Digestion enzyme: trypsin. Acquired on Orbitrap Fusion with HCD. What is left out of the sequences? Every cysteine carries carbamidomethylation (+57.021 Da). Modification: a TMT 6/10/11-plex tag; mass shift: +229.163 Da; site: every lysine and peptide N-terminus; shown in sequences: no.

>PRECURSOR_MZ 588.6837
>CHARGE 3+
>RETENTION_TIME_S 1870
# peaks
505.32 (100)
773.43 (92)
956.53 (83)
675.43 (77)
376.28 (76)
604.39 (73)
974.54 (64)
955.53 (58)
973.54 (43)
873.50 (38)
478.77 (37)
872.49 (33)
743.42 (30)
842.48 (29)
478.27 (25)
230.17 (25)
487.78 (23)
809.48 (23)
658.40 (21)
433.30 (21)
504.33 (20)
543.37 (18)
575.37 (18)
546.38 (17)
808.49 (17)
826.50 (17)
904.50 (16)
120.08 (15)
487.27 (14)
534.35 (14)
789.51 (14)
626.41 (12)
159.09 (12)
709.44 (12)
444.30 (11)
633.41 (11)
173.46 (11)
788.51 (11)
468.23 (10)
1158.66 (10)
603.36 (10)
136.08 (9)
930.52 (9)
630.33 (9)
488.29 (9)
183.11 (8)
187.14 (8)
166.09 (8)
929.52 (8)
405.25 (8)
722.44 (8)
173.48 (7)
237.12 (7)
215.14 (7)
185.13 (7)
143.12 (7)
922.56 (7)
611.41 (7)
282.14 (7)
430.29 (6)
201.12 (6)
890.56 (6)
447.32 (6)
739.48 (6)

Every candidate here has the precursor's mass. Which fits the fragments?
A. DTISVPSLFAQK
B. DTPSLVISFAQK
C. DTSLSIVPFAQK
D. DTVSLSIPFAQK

DTPSLVISFAQK (B).

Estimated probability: 0.99
Fragment annotation:
376.28 y(1)
504.33 y(2)
575.37 y(3)
722.44 y(4)
809.48 y(5)
405.25 y(5)^2
922.56 y(6)
630.33 b(4)
743.42 b(5)
842.48 b(6)
120.08 imm. F
230.17 cleaved tag
Looks chimeric with: TIVDDVTIAVEK, charge 3, m/z 587.69; its peaks: b(2) 444.30, y(2) 505.32, b(3) 543.37, y(3) 604.39, b(4) 658.40, y(4) 675.43, b(5) 773.43, y(5) 788.51, b(6) 872.49, b(7) 973.54